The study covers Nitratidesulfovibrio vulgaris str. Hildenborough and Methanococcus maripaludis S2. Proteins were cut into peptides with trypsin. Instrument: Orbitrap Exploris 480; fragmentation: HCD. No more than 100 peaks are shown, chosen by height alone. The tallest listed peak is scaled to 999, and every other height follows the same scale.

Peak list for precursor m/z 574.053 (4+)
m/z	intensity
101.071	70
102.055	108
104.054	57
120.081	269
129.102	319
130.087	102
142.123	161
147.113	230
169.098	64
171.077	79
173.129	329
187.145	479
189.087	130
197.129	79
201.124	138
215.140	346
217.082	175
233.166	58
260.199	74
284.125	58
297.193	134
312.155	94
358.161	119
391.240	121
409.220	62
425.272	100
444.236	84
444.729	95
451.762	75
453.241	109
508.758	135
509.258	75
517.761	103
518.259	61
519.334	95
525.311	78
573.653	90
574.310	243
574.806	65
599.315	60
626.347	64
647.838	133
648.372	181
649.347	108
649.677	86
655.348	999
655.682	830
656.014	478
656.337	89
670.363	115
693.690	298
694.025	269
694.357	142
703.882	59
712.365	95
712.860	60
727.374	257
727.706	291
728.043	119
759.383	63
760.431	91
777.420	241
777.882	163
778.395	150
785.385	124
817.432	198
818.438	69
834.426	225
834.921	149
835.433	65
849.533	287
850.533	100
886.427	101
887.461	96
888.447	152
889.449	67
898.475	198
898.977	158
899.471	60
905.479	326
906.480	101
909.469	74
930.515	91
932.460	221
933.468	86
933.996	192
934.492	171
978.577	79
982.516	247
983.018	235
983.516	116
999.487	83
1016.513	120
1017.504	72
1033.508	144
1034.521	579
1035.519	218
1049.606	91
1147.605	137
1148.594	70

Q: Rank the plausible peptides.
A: ITDPAKLMEFIEQEEKMLK (confidence 0.99)

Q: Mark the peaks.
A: 101.071 is imm(Q) | 102.055 is imm(E) | 104.054 is imm(M) | 120.081 is imm(F) | 129.102 is y1-H2O | 130.087 is y1-NH3 | 147.113 is y1 | 169.098 is internal PA | 187.145 is a2 | 189.087 is internal TD-CO | 197.129 is b2-H2O | 215.140 is b2 | 217.082 is internal TD | 260.199 is y2 | 284.125 is internal DPA | 297.193 is internal PAK | 312.155 is b3-H2O | 391.240 is y3 | 444.236 is y7-H2O 2+ | 444.729 is y7-NH3 2+ | 453.241 is y7 2+ | 508.758 is y8-H2O 2+ | 509.258 is y8-H2O 2+ M+1 | 517.761 is y8 2+ | 518.259 is internal FIEQ | 519.334 is y4 | 599.315 is y14 3+ | 626.347 is b6 | 647.838 is y10 2+ | 648.372 is y5 | 655.348 is y16 3+ | 655.682 is y16 3+ M+1 | 656.014 is y16 3+ M+2 | 670.363 is internal PAKLME | 693.690 is y17 3+ | 694.025 is y17 3+ M+1 | 694.357 is y17 3+ M+2 | 712.365 is y11 2+ | 712.860 is y11 2+ M+1 | 727.374 is y18 3+ | 727.706 is y18 3+ M+1 | 728.043 is y18 3+ M+2 | 777.420 is y6 | 777.882 is y12 2+ | 834.426 is y13 2+ | 834.921 is y13 2+ M+1 | 887.461 is y7-H2O | 888.447 is y7-NH3 | 889.449 is y7-NH3 M+1 | 898.475 is y14 2+ | 898.977 is y14 2+ M+1 | 899.471 is y14 2+ M+2 | 905.479 is y7 | 906.480 is y7 M+1 | 933.996 is y15 2+ | 934.492 is y15 2+ M+1 | 982.516 is y16 2+ | 983.018 is y16 2+ M+1 | 983.516 is y16 2+ M+2 | 1016.513 is y8-H2O | 1017.504 is b17 2+ | 1034.521 is y8 | 1035.519 is y8 M+1 | 1147.605 is y9

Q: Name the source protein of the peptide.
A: Thermosome subunit (H0S71_04300, A0A7J9S155, Methanococcus maripaludis), residues 252 to 270; the same sequence is also encoded elsewhere (other genes: 3).